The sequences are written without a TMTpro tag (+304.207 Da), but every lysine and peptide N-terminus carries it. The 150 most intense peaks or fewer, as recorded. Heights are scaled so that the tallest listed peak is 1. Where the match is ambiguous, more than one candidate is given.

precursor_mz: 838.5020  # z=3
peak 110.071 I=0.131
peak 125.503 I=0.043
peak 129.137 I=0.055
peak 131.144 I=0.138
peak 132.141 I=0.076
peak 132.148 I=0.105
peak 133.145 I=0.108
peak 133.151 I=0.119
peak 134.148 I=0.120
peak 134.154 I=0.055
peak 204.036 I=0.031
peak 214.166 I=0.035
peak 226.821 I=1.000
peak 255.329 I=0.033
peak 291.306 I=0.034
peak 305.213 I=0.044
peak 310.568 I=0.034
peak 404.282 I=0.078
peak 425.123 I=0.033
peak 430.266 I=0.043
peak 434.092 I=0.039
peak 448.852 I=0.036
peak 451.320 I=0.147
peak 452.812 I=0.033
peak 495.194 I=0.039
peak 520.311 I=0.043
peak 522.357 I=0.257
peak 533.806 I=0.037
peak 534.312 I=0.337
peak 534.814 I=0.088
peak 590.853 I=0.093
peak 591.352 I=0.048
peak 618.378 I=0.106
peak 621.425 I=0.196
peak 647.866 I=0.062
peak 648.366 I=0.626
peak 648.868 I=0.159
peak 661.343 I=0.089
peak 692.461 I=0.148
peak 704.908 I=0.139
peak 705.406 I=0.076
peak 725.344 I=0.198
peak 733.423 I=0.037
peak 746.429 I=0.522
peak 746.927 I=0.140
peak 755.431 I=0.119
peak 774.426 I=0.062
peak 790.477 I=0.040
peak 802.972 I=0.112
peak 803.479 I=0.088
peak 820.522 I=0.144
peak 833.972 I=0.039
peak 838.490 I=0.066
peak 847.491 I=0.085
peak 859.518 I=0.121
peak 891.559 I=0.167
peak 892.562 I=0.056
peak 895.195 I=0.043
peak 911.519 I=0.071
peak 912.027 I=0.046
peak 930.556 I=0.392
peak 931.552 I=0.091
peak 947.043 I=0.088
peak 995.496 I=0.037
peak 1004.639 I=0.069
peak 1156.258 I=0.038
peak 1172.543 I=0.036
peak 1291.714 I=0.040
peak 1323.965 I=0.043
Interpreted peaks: imm H (110.071), reporter ion (129.137), reporter ion (131.144), reporter ion (132.141), reporter ion (132.148), reporter ion (133.145), reporter ion (133.151), reporter ion (134.148), reporter ion (134.154), cleaved tag (305.213), b1 (404.282), y1 (451.320), y2 (522.357), b7^2+ (534.312), b7^2+ M+1 (534.814), b8^2+ (590.853), b8^2+ M+1 (591.352), b3 (618.378), y3 (621.425), b9^2+ (648.366), b9^2+ M+1 (648.868), y4 (692.461), b10^2+ (704.908), b10^2+ M+1 (705.406), b4 (746.429), b11^2+ (755.431), b12-H2O^2+ (802.972), b12-H2O^2+ M+1 (803.479), y5 (820.522), b13^2+ (847.491), b5 (859.518), y6 (891.559), y6 M+1 (892.562), b14^2+ (911.519), b14^2+ M+1 (912.027), b6 (930.556), b6 M+1 (931.552), b15^2+ (947.043), y7 (1004.639)
Likeliest peptide: VVDQLAHIDLTLAQAVAK
Reliability: secure, 99%
PTMs: only the fixed ones
Formula: C101[13C]14H195N25[15N]4O32
Mass error: -1.3 ppm
Intensity explained: 69%
Bond coverage: 16 of 17
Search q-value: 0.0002
Observed mass: 2512.484 Da
Order not fixed by the main ion series: V2-D3

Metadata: Enzymatic digestion was performed using trypsin. Which instrument? Orbitrap Fusion Lumos.